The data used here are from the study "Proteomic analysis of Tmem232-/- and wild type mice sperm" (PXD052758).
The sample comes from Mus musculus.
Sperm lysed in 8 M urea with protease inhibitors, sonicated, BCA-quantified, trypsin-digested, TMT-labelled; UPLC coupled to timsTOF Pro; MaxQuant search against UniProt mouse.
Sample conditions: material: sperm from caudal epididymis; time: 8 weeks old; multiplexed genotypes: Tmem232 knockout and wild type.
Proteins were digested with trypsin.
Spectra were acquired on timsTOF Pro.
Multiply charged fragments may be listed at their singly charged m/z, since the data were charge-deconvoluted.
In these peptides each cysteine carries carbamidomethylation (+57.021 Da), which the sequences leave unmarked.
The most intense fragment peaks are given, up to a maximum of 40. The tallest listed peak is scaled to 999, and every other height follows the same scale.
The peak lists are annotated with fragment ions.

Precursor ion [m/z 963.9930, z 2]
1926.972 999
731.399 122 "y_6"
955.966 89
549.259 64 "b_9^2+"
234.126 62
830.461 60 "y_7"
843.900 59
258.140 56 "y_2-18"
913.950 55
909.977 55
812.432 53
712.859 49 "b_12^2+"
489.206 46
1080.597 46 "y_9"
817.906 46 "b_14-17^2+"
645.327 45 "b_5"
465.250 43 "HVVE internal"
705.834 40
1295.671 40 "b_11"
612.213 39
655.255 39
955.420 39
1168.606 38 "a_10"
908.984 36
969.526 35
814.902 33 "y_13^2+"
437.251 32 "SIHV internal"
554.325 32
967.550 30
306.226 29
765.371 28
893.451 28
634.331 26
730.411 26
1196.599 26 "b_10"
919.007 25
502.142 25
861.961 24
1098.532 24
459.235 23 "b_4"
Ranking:
- IKGCWDSIHVVEVQEK (confidence 99%)
Mods: only the fixed ones
Mass error: +2.3 ppm
Cleavages seen: 8 of 15
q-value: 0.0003
Source protein: F-actin-capping protein subunit beta (Capzb, P47757)
Species: Mus musculus
Observed mass: 1925.971 Da